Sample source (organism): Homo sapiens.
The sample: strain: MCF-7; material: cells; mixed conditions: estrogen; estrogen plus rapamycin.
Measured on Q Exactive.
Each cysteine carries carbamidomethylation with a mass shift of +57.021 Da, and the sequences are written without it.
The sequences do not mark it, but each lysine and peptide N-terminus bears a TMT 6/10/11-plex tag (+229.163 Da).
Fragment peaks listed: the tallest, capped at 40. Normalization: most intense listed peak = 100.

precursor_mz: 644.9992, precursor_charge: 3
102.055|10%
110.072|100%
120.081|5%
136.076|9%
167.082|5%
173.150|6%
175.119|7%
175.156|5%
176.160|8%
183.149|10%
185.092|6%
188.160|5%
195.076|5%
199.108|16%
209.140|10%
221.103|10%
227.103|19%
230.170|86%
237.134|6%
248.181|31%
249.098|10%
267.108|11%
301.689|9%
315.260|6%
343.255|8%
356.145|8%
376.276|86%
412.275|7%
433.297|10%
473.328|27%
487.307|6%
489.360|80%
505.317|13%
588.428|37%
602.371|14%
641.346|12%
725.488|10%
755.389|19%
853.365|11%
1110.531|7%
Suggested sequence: IS(+79.97)NDNPEEHVLK
Match confidence: 99%
Also possible: none
Theoretical neutral mass: 1931.9760 Da | Mass error: -0.1 ppm | Matched intensity: 74% | Organism: Homo sapiens | Measured neutral mass: 1931.976 Da | Residues the ladder does not order: S2-N5, P6-E8
Identified fragments:
  102.055 Imm-E
  110.072 Imm-H
  199.108 PE-28 internal
  209.140 HV-28 internal
  227.103 PE internal
  230.170 tag ion
  237.134 HV internal
  249.098 EH-18 internal
  267.108 EH internal
  315.260 a_1
  343.255 b_1
  356.145 PEE internal
  376.276 y_1
  412.275 b_2-98
  489.360 y_2
  588.428 y_3
  641.346 b_4-98
  725.488 y_4
  755.389 b_5-98
  853.365 b_5
  1110.531 b_8-98